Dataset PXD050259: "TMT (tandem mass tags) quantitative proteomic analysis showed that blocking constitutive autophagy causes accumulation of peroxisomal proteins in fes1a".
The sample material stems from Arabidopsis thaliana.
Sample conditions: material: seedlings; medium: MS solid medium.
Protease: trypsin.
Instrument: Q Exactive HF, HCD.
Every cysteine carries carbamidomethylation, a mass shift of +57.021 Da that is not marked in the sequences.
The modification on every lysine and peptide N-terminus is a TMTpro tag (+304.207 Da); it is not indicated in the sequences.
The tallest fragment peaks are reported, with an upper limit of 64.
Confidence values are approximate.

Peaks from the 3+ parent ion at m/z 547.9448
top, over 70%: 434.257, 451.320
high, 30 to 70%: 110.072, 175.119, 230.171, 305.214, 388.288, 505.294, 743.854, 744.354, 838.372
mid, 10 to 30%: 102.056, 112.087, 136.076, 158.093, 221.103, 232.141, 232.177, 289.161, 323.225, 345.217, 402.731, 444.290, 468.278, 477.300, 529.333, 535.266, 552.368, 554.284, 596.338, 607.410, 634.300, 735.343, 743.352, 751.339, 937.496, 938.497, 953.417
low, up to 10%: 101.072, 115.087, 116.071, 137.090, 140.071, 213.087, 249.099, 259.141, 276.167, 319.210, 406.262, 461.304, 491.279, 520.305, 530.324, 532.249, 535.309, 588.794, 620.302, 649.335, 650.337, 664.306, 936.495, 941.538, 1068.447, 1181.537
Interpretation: RLDDSSECVTR
Est. probability: 0.99
Could also be: none close
Modifications: only the fixed ones
Formula: C59[13C]7H113N19[15N]2O25S
Mass error: +0.8 ppm
Share of listed intensity explained: 26%
Bonds covered: 8 of 10
Precursor neutral mass: 1640.813 Da
Order not shown by the fragments: R1-D3
Fragment assignments: 305.214 [whole tag], 175.119 [y1], 838.372 [y7], 402.731 [b4²⁺], 535.266 [y4], 158.093 [y1-NH3], 554.284 [b7²⁺], 102.056 [E immonium], 345.217 [b3²⁺], 634.300 [b8²⁺], 112.087 [R-NH3 immonium], 751.339 [y6], 259.141 [y2-NH3], 276.167 [y2], 664.306 [y5]